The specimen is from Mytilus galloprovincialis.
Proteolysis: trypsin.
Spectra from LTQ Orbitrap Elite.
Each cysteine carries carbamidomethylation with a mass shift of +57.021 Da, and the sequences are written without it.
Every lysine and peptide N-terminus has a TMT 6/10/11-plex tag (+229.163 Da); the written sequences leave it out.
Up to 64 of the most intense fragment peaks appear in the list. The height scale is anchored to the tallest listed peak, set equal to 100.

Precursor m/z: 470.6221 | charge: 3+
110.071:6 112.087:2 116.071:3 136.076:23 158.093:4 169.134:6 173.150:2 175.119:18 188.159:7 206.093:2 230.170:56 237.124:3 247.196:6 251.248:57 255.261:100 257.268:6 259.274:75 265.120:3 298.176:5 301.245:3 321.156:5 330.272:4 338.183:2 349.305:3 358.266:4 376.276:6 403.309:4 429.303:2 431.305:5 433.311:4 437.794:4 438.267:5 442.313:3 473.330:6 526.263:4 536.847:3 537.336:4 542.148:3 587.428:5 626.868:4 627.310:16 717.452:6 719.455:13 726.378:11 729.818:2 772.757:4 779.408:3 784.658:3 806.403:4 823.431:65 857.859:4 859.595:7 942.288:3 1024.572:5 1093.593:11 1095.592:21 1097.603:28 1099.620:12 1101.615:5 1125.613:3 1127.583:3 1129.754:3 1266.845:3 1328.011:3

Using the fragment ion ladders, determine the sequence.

The precursor ion (m/z 470.6221, charge 3+) has a neutral mass of 1408.844 Da.

Beginning at water plus a proton (19.018), read the y ions from the C-terminus:
y1 175.119: +156.101 = R
y2 338.183: +163.064 = Y
y4 526.263: +188.080 = a gap that could be G + M, or S + T
y5 627.310: +101.047 = T
y6 726.378: +99.068 = V
y7 823.431: +97.053 = P
Step from the last y ion to MH+: 586.42 = K(+229.16) with the terminal +229.16

Reading, N- to C-terminus: KPVT<188.080>YR (unresolved stretches are given as masses).

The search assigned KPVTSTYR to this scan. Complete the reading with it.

Gap 188.080 -> ST (188.080)
Calculated mass 1408.844 Da; observed 1408.844 Da.

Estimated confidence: confident, 99%
Explained peaks: 175.119 (y1), 338.183 (y2), 526.263 (y4), 627.310 (y5), 726.378 (y6), 823.431 (y7), 587.428 (b1), 536.847 (b6++), 158.093 (y1-NH3), 321.156 (y2-NH3), 806.403 (y7-NH3), 298.176 (internal-PVT), 112.087 (Imm-R-NH3), 136.076 (Imm-Y), 230.170 (cleaved tag)